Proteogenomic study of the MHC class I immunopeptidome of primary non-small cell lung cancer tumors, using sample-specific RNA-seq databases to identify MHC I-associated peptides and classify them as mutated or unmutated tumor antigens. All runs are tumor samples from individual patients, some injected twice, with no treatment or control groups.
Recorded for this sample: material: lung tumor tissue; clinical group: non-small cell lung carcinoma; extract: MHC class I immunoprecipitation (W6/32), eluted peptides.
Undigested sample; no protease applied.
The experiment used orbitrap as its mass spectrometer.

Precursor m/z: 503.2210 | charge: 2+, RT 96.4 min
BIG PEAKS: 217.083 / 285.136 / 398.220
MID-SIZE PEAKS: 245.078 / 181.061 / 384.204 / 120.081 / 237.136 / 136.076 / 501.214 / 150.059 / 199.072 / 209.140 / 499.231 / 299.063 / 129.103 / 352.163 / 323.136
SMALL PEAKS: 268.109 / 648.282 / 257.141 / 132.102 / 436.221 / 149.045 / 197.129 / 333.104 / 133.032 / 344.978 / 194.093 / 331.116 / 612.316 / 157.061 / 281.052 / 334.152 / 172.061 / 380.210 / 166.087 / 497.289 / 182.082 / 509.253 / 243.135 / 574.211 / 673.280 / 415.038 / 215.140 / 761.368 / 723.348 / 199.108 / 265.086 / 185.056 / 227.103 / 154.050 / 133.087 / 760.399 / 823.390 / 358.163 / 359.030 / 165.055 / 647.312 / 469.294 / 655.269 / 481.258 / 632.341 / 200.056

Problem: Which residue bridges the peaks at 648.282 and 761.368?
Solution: They sit 113.086 apart, and that matches leucine or isoleucine (L/I) (residue mass 113.084).

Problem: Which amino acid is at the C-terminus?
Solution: Methionine (M)

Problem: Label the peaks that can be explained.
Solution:
ion	m/z
y1 +M	150.059
y2 +D	265.086
y4 +HV	501.214
y5 +F	648.282
y6 +I	761.368
b2 +DE	245.078
b3 +I	358.163
b6-H2O	723.348
a2	217.083
int HVD	352.163
int FHV	384.204
int IFH	398.220
int IFHV	497.289
int FHVD	499.231
imm(F)	120.081

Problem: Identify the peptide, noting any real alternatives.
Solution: DEIFHVDM (99%)

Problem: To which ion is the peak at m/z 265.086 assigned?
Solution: Peak at m/z 265.086, assigned y2: the last 2 residues (DM), charge 1+.